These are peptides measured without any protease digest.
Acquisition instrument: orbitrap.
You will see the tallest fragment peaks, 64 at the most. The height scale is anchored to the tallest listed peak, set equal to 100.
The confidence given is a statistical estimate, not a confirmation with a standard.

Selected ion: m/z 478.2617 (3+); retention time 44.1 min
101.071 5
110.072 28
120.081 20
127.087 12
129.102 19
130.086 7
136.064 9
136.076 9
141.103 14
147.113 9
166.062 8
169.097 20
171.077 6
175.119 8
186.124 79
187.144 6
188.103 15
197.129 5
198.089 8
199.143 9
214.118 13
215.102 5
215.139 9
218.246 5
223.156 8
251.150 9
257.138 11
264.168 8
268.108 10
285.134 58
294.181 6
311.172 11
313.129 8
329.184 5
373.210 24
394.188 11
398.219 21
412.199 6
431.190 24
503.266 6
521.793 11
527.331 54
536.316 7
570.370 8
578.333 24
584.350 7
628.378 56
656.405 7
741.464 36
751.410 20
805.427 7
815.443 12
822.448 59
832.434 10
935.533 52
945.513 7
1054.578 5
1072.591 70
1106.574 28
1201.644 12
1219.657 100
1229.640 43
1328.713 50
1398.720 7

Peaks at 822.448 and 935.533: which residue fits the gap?
For a gap of 113.085, the match is leucine or isoleucine (L/I), with residue mass 113.084.

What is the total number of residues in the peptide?
Its length is 12 residues.

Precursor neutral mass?
The m/z less the proton mass (1.00728), all multiplied by 3, is 1431.763 Da.

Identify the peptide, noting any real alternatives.
NVFHIASQKNFK
Confidence: almost certain
Next best: n/a

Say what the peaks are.
- y10, 1219.657
- a2, 186.124
- y9, 1072.591
- y7, 822.448
- y8, 935.533
- imm. H, 110.072
- internal-FHI, 398.219
- y6, 751.410
- imm. F, 120.081
- y1-H2O, 129.102
- b2, 214.118
- y10-H2O, 1201.644
- y1, 147.113
- y4, 536.316
- y7-NH3, 805.427
- y1-NH3, 130.086
- y2, 294.181
- y9-H2O, 1054.578
- imm. Q, 101.071

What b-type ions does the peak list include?
b2.

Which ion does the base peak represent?
mz=1219.657; ion=y10; description=the last 10 residues (FHIASQKNFK), charge 1+

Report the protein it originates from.
Ribosomal biogenesis factor (RBIS, Q8N0T1), residues 13 to 24.

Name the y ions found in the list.
y1, y2, y4, y6, y7, y8, y9 and y10.